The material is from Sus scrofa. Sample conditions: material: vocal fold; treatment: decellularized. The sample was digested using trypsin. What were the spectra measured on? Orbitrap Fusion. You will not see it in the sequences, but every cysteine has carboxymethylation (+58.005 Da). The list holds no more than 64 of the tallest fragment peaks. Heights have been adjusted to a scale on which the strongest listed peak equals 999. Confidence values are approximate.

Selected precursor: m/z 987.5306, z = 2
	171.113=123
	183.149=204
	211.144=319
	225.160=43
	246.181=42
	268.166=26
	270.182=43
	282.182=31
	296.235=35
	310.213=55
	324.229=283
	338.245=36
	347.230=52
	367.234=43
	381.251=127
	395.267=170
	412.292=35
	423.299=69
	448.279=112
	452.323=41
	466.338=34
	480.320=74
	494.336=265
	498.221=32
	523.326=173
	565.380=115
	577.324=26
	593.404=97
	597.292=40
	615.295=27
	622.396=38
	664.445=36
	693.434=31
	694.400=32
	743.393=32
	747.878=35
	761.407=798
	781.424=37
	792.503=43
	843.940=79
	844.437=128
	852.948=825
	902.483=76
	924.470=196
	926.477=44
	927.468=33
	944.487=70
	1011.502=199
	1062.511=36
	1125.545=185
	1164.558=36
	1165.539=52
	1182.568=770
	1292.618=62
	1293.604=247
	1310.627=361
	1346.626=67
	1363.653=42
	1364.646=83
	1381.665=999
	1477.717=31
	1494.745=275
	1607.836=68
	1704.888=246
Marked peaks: [(246.181, "y2+ +VK"), (347.230, "y3+ +T"), (448.279, "y4+ +T"), (577.324, "y5+ +E"), (761.407, "y7+ +PS"), (924.470, "y8+ +Y"), (1011.502, "y9+ +S"), (1125.545, "y10+ +N"), (1182.568, "y11+ +G"), (1310.627, "y12+ +Q"), (1381.665, "y13+ +A"), (1494.745, "y14+ +I"), (747.878, "y14++"), (1607.836, "y15+ +L"), (1704.888, "y16+ +P"), (852.948, "y16++"), (902.483, "y17++ +V"), (171.113, "b2+ +VA"), (270.182, "b3+ +V"), (367.234, "b4+ +P"), (480.320, "b5+ +L"), (593.404, "b6+ +I"), (664.445, "b7+ +A"), (792.503, "b8+ +Q"), (743.393, "y7-H2O+"), (1164.558, "y11-H2O+"), (1165.539, "y11-NH3+"), (1292.618, "y12-H2O+"), (1293.604, "y12-NH3+"), (1363.653, "y13-H2O+"), (1364.646, "y13-NH3+"), (1477.717, "y14-NH3+"), (843.940, "y16-H2O++"), (844.437, "y16-NH3++"), (452.323, "a5+"), (183.149, "internal-PL-CO"), (211.144, "internal-PL"), (268.166, "internal-AVP"), (310.213, "internal-VPL"), (324.229, "internal-PLI"), (381.251, "internal-AVPL"), (395.267, "internal-PLIA"), (423.299, "internal-VPLI"), (523.326, "internal-PLIAQ")]
Likeliest peptide: VAVPLIAQGNSYPSETTVK, 0.99
Molecular formula: C88H144N22O29; Monoisotopic mass: 1973.0470 Da; Bonds covered: 15 of 18; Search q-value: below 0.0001